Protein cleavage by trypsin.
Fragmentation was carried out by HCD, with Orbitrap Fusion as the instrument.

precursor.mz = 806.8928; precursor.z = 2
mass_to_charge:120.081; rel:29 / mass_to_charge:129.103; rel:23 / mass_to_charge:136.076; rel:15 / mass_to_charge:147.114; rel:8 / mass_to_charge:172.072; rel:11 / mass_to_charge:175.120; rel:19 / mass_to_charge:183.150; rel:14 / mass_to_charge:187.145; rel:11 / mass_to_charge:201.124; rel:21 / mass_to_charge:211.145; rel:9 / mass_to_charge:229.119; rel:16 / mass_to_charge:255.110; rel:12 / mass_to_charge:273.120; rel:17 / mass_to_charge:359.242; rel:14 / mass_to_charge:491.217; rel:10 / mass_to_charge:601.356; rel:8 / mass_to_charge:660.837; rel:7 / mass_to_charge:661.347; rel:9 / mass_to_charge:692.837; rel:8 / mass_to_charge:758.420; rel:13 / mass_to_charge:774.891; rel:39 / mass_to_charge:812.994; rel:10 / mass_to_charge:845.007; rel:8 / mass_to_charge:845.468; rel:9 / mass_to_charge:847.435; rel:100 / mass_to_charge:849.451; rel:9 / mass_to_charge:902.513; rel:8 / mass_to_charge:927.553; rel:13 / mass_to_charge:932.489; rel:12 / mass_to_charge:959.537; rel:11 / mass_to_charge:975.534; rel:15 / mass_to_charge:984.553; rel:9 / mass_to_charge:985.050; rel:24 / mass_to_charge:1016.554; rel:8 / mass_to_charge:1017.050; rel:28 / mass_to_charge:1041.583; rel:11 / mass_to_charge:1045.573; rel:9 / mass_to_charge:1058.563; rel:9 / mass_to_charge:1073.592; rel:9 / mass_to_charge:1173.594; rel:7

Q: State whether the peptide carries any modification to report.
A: Yes. What should be reported: oxidation on M5.

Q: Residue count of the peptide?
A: It contains 13 residues.

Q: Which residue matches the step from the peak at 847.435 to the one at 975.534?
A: It works out to 128.099, which fits lysine (K) (residue mass 128.095).

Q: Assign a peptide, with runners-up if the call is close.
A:
1. DLFDM[Oxidation]KPFEDALR (prob. 0.99)

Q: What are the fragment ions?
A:
- y7, 847.435
- p-64(2+), 774.891
- imm(F), 120.081
- a2, 201.124
- y1, 175.120
- b2, 229.119
- y8, 975.534
- y3, 359.242
- b4, 491.217
- y9-64, 1058.563
- y11(2+), 692.837
- y10-64, 1173.594
- y11-64(2+), 660.837

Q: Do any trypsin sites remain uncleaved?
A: The peptide contains none.

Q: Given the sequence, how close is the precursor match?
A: From the calculated m/z, 806.8874, an error of +6.7 ppm follows.

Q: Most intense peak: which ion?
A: Assignment for m/z 847.435: y7, i.e. the last 7 residues (PFEDALR), charge 1+.

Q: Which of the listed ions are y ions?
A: y1, y3, y7, y8 and y11.